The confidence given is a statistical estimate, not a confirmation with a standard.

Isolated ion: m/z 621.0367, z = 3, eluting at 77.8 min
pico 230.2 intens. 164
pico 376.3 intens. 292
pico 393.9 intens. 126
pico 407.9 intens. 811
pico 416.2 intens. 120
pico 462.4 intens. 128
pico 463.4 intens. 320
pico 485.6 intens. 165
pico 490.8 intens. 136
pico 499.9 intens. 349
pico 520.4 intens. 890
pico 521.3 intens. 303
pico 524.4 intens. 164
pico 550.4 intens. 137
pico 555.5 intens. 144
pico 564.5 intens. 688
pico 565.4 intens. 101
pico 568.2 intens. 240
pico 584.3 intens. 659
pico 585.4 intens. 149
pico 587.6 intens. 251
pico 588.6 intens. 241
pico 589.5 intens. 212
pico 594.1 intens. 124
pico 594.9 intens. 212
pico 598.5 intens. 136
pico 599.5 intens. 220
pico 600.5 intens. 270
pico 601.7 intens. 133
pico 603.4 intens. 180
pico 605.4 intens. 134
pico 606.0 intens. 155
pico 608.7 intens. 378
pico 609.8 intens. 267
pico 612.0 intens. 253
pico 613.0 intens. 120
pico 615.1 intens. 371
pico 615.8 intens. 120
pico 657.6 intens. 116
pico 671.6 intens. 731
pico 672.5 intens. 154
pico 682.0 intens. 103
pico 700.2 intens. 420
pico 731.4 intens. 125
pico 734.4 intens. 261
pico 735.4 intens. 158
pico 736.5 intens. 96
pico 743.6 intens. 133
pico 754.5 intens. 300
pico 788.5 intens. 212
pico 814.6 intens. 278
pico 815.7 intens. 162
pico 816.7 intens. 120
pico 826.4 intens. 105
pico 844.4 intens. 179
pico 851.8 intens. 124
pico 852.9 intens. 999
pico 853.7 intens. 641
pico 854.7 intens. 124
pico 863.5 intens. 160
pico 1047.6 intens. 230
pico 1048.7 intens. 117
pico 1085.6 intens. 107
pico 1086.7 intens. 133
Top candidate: [TMT6plex]-K[TMT6plex]INPSEDVGSK[TMT6plex]
Match probability: 0.99
Calculated monoisotopic mass: 1860.0925 Da | Error: -2.3 ppm | Explained intensity: 44% | Backbone bonds with an ion: 6 of 10 | Species: Homo sapiens | Measured neutral mass: 1860.088 Da
Peaks accounted for: 376.3 = y1; 463.4 = y2; 520.4 = y3; 734.4 = y5; 863.5 = y6; 1047.6 = y8; 524.4 = y8 2+; 814.6 = b3; 407.9 = b3 2+; 499.9 = b5 2+; 564.5 = b6 2+; 671.6 = b8 2+; 700.2 = b9 2+; 743.6 = b10 2+; 490.8 = b5-H2O 2+; 555.5 = b6-H2O 2+; 615.1 = parent-H2O 3+; 521.3 = y3 13C; 735.4 = y5 13C; 815.7 = b3 13C; 1048.7 = y8 13C

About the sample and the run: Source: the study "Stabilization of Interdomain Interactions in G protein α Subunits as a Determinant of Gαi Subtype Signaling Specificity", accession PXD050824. Source species: Homo sapiens. Proteins were cut into peptides with trypsin. Fragmentation: CID; instrument: Orbitrap Fusion. The fragment scans are low resolution (about ±0.5 m/z).